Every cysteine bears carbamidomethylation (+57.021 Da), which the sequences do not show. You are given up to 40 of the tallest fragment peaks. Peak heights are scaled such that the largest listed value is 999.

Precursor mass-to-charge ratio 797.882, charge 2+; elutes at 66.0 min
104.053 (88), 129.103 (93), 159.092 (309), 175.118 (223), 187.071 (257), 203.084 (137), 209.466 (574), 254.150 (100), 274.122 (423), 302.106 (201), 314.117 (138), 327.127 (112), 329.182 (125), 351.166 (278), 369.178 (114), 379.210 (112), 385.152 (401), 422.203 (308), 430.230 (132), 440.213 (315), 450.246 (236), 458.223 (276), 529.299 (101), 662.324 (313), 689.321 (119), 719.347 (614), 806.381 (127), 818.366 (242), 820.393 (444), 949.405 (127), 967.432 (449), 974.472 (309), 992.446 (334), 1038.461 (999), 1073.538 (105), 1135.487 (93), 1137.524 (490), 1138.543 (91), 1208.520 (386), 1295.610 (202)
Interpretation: EGISAVAM(ox)TGPDAGFR (0.99)
Mods: oxidation on M8; Formula: C67H107N19O24S; Theoretical neutral mass: 1593.7457 Da; Share of listed intensity explained: 56%; Bond coverage: 11 of 15; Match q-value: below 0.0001; Source protein: Aspartokinase (BSQ49_07525, A0A3S6QPS7); Residues: 93-108; Observed mass: 1593.749 Da; Order not fixed by the main ion series: E1-G2, S4-A5, P11-D12, G14-F15
Fragment matches: 104.05 M immonium, 175.12 y1, 187.07 b2, 329.18 GISA internal, 369.18 b4-H2O, 379.21 y3, 430.23 a5, 440.21 b5-H2O, 450.25 y4, 458.22 b5, 662.32 y6, 719.35 y7, 820.39 y8, 949.41 y9-H2O, 967.43 y9, 974.47 y10-CH4SO, 1038.46 y10, 1073.54 y11-CH4SO, 1137.52 y11, 1295.61 y13
Apparently also in the isolation window: MAALSEGEGCLSVDR, charge 2, m/z 797.86; its peaks: 203.08 b2, 274.12 b3, 806.38 y7, 992.45 y9, 1208.52 y11

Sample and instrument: The protease used was trypsin. Instrument: Q Exactive HF (fragmentation by HCD).